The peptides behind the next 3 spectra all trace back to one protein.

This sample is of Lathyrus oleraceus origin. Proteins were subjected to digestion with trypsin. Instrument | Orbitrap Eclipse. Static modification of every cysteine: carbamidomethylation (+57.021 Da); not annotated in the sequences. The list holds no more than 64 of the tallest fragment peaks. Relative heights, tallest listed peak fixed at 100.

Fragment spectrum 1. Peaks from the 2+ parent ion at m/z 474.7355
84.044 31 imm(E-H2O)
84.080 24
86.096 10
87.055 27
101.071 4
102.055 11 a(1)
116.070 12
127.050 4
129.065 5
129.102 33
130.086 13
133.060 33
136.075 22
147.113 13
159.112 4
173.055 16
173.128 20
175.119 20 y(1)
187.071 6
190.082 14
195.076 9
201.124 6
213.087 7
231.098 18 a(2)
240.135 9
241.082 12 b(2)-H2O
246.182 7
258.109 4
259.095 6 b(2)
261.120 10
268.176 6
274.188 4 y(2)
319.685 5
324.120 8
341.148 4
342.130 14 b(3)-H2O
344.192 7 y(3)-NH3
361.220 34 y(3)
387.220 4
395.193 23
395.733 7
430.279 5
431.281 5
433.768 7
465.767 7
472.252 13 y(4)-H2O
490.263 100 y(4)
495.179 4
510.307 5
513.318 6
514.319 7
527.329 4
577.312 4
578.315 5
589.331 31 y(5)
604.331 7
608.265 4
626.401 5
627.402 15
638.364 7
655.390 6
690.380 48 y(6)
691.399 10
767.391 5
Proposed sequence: EETVESVR
How sure: almost certain

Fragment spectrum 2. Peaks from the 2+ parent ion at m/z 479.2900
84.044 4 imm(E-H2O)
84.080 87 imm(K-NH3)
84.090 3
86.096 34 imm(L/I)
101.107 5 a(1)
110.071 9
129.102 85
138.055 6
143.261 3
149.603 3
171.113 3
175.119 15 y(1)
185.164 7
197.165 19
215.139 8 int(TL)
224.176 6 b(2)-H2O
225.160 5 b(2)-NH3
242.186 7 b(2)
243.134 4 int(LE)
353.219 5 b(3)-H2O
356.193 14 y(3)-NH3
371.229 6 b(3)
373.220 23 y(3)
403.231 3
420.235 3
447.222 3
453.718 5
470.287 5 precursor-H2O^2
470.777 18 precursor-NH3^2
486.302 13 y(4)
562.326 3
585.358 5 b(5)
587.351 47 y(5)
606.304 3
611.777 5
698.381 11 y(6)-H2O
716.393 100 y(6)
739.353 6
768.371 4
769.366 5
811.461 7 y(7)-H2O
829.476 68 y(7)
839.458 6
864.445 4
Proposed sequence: KLETLPTR
How sure: almost certain

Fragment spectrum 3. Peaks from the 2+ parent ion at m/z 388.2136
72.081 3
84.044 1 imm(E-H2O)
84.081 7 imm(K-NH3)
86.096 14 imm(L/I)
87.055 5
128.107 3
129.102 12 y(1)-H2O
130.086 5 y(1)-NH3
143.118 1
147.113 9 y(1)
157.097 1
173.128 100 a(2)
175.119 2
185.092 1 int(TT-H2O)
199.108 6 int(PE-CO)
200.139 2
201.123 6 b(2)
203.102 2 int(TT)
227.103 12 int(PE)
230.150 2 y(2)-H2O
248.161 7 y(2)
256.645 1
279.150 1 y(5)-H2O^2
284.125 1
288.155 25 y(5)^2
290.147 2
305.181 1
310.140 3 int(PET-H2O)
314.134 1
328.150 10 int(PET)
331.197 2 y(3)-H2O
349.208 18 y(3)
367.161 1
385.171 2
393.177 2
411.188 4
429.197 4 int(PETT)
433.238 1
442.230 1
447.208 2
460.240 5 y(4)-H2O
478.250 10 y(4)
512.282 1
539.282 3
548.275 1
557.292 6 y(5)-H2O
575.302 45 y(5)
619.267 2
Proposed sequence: SLPETTK
How sure: almost certain

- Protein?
  Large ribosomal subunit protein uL10c (KIW84_040229, A0A9D4X4R9, Pisum sativum).

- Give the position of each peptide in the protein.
  EETVESVR (61-68), SLPETTK (96-102), KLETLPTR (179-186).

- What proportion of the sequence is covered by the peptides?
  That is 23 of 235 residues, so 10%.